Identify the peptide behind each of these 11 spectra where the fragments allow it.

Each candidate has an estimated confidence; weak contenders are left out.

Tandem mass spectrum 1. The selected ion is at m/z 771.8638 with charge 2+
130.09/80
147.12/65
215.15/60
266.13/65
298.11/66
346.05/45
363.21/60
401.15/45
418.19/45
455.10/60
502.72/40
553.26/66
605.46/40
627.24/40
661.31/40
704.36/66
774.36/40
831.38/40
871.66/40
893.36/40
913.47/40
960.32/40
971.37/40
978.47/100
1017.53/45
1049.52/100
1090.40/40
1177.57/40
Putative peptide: EVHQAFGLQDNER (prob. 0.90)
Peak annotations:
ion	m/z
y5	661.31
y6	774.36
y7	831.38
y8	978.47
y9	1049.52
y10	1177.57

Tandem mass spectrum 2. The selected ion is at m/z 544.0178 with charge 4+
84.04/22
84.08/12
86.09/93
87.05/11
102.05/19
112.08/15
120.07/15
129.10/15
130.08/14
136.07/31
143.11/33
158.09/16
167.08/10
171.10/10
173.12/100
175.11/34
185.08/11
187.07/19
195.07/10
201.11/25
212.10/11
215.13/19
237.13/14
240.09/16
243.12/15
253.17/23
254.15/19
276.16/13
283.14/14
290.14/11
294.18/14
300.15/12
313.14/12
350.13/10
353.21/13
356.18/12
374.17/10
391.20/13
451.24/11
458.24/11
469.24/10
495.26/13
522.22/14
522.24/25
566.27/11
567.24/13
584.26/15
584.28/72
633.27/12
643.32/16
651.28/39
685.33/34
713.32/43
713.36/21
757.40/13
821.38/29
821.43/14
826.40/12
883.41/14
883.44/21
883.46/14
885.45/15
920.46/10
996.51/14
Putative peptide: RPNTDELGLEQVGIEMTDR (prob. 0.99)
Peak annotations:
ion	m/z
b2-NH3	237.13
y2	290.14
y3-NH3	374.17
y3	391.20
b4-H2O	451.24
y4	522.24
b5-H2O	566.27
b5-NH3	567.24
b5	584.28
y5-H2O	633.27
y5	651.28
a6	685.33
b6	713.32
y7	821.38
b7	826.40
b8	883.44
y8	920.46
b9	996.51

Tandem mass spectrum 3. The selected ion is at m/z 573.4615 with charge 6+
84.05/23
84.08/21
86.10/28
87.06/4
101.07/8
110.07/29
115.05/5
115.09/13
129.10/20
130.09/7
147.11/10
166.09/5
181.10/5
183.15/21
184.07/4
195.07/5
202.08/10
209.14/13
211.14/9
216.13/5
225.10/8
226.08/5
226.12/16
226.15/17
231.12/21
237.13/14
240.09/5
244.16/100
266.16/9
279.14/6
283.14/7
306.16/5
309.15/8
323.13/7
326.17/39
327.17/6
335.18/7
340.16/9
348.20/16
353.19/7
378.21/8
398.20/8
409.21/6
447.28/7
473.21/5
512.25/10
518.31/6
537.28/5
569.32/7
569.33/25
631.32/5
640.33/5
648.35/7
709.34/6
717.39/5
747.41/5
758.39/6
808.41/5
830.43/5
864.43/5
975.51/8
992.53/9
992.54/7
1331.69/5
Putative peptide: KHSKPTQANPQGGISNQEAPIHVSNVM(+15.99)PLDPK (prob. 0.60)
Peak annotations:
ion	m/z
immonium E-H2O	84.05
immonium L/I	86.10
immonium Q	101.07
immonium H	110.07
y1-H2O	129.10
y1-NH3	130.09
y1	147.11
y2-H2O	226.15
y2	244.16
b2	266.16
ANP internal	283.14
PTQ-H2O internal	309.15
PLD internal	326.17
PTQ internal	327.17
b3-H2O	335.18
PIH internal	348.20
b3	353.19
PTQA internal	398.20
M(+15.99)PLD internal	473.21
PTQAN internal	512.25
y5	569.33
PIHVSN internal	648.35
y14-H2O^2	758.39
b9-NH3	975.51
b9	992.53
b13	1331.69

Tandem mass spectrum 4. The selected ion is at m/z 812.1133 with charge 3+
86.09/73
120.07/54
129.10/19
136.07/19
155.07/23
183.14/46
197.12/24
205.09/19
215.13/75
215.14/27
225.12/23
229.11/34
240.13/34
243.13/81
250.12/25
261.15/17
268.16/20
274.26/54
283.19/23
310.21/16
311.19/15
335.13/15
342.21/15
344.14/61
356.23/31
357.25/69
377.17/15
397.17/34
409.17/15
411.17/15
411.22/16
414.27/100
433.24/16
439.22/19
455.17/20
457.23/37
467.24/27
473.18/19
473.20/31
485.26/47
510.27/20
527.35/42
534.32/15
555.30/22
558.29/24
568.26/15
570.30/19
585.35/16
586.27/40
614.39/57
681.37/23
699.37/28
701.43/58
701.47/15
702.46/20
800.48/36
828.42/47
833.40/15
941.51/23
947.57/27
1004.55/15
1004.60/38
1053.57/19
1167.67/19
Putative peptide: EILEIDDLIVNYGFVSSLGPIK (prob. 0.90)
Peak annotations:
ion	m/z
b2-H2O	225.12
y7-H2O^2	342.21
y3	357.25
y4	414.27
IDDL internal	457.23
b4	485.26
y5	527.35
y6	614.39
y7	701.43
y8	800.48
y9	947.57
y10	1004.60

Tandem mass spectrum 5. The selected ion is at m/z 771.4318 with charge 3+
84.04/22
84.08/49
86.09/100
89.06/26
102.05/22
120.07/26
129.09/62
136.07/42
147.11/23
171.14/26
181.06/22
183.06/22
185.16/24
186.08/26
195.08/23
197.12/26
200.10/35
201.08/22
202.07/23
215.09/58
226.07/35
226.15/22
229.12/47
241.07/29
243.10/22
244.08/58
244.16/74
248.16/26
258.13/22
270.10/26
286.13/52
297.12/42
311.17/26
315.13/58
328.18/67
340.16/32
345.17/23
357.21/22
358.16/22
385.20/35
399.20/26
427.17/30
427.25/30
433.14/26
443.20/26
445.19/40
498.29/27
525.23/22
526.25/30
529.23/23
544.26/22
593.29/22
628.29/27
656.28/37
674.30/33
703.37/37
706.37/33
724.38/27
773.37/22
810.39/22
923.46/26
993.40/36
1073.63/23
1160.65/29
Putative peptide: AQNEAVDVIVISAASELDVIKK (prob. 0.60)
Peak annotations:
ion	m/z
b3-NH3	297.12
b9-NH3	923.46
y10	1073.63
y11	1160.65

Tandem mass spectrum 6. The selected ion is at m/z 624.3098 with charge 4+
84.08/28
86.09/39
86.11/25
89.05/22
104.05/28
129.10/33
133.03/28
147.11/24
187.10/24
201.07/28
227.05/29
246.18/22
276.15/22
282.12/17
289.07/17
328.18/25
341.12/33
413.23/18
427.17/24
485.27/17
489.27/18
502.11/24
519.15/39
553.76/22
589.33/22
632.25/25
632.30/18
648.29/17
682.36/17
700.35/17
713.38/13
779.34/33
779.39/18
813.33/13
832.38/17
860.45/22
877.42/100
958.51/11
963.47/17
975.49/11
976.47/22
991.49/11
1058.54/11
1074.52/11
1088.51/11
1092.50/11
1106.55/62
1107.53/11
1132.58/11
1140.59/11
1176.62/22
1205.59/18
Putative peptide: MDFKQEVLDVLAEVC(+57.02)QDDIVK (prob. 0.90)
Peak annotations:
ion	m/z
immonium K-NH3	84.08
y2	246.18
KQEV internal	485.27
C(+57.02)QDD internal	519.15
b9^2	553.76
y5	589.33
b5-H2O	632.30
y6-NH3	700.35
b6	779.34
y7	877.42
y8	976.47
b8	991.49
b9-H2O	1088.51
b10	1205.59

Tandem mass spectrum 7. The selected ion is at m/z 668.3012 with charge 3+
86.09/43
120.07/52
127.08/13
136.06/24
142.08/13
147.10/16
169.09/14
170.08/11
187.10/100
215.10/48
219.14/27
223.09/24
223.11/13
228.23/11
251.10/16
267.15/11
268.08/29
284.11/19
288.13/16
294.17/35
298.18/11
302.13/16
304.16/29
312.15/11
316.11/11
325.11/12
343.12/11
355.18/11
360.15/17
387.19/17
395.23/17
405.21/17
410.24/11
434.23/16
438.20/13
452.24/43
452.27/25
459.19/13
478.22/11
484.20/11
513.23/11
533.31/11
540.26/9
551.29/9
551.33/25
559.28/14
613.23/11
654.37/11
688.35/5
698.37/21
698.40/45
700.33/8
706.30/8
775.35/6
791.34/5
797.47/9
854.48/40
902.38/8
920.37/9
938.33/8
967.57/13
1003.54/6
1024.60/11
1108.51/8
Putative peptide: DVS(+79.97)YMDSTGLGVFVGTFK (prob. 0.30) or DVSY(+79.97)MDSTGLGVFVGTFK (prob. 0.30) or DVSYMDS(+79.97)TGLGVFVGTFK (prob. 0.20) or DVSYMDST(+79.97)GLGVFVGTFK (prob. 0.05)
The peaks do not settle the modification site.
Peak annotations (first sequence):
ion	m/z
y3	395.23
y5-H2O	533.31
y5	551.33
y6	698.40
y7	797.47
y8	854.48
y9	967.57
y10	1024.60

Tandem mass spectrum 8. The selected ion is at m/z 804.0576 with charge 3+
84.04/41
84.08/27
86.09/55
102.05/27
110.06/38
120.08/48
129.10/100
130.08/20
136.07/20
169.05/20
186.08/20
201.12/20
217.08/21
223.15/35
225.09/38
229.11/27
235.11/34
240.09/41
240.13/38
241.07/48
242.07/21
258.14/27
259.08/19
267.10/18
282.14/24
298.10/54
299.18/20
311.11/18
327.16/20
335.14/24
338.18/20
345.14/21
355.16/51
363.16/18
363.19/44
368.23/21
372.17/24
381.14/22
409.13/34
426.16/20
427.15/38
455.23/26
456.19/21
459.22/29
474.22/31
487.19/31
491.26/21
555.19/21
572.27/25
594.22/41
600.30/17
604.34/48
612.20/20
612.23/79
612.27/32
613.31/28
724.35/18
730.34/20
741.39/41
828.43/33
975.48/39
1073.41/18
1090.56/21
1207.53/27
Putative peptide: (-17.03)-QGEEQGLKPAADLDFSHIQSEK (prob. 0.90)
Peak annotations:
ion	m/z
immonium L/I	86.09
immonium F	120.08
y2-H2O	258.14
b3	298.10
QSE internal	345.14
PAAD internal	355.16
y3	363.19
KPAA internal	368.23
FSH internal	372.17
b4-H2O	409.13
b4	427.15
y4-NH3	474.22
b6-H2O	594.22
y5	604.34
b6	612.23
y6-NH3	724.35
y6	741.39
y7	828.43
y8	975.48

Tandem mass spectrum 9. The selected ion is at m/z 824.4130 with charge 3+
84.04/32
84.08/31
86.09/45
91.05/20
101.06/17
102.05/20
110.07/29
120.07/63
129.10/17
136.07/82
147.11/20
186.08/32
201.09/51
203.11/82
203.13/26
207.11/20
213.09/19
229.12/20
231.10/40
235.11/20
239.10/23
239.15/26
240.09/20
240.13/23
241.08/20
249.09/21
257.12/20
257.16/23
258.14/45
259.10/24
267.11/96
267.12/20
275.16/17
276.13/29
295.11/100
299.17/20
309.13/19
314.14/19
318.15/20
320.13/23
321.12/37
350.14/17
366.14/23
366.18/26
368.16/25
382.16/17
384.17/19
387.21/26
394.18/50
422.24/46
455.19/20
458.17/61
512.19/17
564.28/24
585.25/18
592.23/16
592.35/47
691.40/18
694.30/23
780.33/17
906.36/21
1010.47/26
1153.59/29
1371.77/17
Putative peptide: M(+15.99)FYAVQQSEHTETLVVGLFQK (prob. 0.90)
Peak annotations:
ion	m/z
y3-NH3^2	203.11
y2-H2O	257.16
a2	267.12
b2	295.11
b3-CH4SO	394.18
y3	422.24
SEHT internal	455.19
b3	458.17
b5-CH4SO	564.28
y5	592.35
y6	691.40
y20-H2O^2	1153.59
y12	1371.77

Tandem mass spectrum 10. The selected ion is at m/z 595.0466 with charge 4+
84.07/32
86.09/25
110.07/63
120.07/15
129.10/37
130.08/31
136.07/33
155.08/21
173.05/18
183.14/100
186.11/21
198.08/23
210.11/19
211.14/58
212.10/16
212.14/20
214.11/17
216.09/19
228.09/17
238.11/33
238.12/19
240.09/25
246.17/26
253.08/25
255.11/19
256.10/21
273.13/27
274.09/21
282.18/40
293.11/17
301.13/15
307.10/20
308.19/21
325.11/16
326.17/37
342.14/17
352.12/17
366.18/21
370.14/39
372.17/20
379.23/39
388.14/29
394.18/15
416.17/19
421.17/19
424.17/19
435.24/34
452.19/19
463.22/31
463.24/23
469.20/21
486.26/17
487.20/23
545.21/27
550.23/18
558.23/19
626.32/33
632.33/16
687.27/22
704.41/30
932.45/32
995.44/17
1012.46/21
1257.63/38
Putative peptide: DGTNVPGTPPLAPLDHYEQEVK (prob. 0.60)
Peak annotations:
ion	m/z
b3-H2O	256.10
b4-H2O	370.14
b4	388.14
b5-H2O	469.20
y4-NH3	486.26
y5	632.33
y7	932.45
y10	1257.63

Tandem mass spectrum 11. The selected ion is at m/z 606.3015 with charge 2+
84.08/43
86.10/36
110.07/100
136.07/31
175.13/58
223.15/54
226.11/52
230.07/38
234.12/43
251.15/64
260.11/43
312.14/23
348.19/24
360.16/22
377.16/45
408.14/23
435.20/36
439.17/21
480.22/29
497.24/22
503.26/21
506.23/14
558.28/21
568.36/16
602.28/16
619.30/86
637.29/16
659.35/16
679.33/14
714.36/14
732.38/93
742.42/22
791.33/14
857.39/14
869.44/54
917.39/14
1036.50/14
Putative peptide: NDLHLLESDR (prob. 0.90)
Peak annotations:
ion	m/z
immonium H	110.07
b2	230.07
b4	480.22
y5	619.30
y6	732.38
y7	869.44

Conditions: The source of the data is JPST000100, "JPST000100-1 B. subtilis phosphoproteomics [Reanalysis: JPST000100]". Species of origin: Bacillus subtilis. Experimental condition: extract: phosphopeptide enrichment. The digest was prepared with trypsin. Instrument of acquisition: TripleTOF 5600.